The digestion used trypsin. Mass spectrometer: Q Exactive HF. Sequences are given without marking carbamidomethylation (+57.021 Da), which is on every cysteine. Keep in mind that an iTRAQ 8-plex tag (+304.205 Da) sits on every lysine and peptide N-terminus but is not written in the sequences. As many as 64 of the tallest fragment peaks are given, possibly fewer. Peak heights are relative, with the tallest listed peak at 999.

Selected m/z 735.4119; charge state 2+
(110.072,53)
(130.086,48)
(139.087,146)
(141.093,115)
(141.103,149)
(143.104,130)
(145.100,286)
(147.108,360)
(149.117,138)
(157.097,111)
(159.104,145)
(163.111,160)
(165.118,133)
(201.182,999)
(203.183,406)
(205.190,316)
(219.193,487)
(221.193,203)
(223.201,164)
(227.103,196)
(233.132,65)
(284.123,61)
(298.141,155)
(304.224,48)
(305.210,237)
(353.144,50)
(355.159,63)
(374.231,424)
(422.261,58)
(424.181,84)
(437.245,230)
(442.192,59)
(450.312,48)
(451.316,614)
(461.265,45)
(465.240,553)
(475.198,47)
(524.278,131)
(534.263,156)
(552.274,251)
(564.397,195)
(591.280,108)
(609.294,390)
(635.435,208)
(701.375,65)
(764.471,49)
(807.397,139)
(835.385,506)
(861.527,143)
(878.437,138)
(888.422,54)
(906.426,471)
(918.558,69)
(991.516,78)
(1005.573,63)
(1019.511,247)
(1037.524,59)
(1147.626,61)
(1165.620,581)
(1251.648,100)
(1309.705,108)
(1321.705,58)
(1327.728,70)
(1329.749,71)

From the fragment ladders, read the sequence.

From precursor m/z 735.4119 and charge 2+, the neutral mass comes to 1468.809 Da.

y ions in order from the C-terminus, measured from water plus a proton (19.018):
y1 451.316: +432.298 = K(+304.21)
y2 564.397: +113.081 = L/I
y3 635.435: +71.038 = A
y4 764.471: +129.036 = E
y5 861.527: +97.056 = P
y6 918.558: +57.031 = G
y7 1005.573: +87.015 = S
Delta mass, final y ion to intact peptide (MH+): 464.24 = C(+57.02) with the terminal +304.21

The b series is read from the N-terminus and starts from a proton (1.007):
b1 465.240: +464.233 = C(+57.02) with the terminal +304.21
b2 552.274: +87.034 = S
b3 609.294: +57.020 = G
b5 835.385: +226.091 = a gap consistent with E + P
b6 906.426: +71.041 = A
b7 1019.511: +113.085 = L/I
What is left from the last b ion to MH+ less water: 432.29 = K(+304.21)

Record: peptide CSGPEALK, matched; mass 1468.817 Da, calculated. The masses do not tell L from I, so that choice is not read from the ladders.

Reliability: 0.99
Peak labels: 451.316: y1; 564.397: y2; 635.435: y3; 764.471: y4; 861.527: y5; 918.558: y6; 1005.573: y7; 465.240: b1; 552.274: b2; 609.294: b3; 835.385: b5; 906.426: b6; 1019.511: b7; 374.231: y4-NH3^2; 422.261: y5-H2O^2; 534.263: b2-H2O; 591.280: b3-H2O; 888.422: b6-H2O; 437.245: a1; 524.278: a2; 807.397: a5; 991.516: a7; 227.103: int(PE); 284.123: int(GPE); 355.159: int(GPEA); 305.210: intact tag